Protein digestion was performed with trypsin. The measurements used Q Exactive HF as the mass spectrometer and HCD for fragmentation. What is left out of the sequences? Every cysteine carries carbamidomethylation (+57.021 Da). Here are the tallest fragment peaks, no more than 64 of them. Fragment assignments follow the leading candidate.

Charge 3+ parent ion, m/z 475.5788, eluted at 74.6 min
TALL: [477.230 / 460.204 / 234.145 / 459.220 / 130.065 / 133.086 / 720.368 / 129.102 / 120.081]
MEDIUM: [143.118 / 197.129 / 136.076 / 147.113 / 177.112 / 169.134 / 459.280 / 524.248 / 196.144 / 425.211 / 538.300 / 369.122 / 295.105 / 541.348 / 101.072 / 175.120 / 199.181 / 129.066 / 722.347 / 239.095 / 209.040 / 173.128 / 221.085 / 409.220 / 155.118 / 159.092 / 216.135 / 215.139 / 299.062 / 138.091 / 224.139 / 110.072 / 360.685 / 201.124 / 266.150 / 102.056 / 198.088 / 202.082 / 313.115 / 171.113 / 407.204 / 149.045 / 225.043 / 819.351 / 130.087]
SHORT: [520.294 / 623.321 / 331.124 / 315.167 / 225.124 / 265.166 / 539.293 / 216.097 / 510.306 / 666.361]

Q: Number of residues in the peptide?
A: The peptide has 13 residues.

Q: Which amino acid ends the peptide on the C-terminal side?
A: Arginine [R].

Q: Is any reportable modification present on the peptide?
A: The answer is no.

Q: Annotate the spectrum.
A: y1+ +R = 175.120; y3+ +AY = 409.220; y4+ +D = 524.248; y5+ +V = 623.321; y6+ +P = 720.368; y6++ = 360.685; b2+ +AV = 171.113; a2+ = 143.118; immonium F = 120.081; immonium Y = 136.076

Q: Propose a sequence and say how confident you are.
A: AVFTNTAPVDAYR, confident

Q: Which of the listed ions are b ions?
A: b2.

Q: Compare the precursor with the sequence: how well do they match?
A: The theoretical m/z is 475.5771, which gives an error of +3.5 ppm.

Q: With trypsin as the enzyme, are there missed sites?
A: Zero.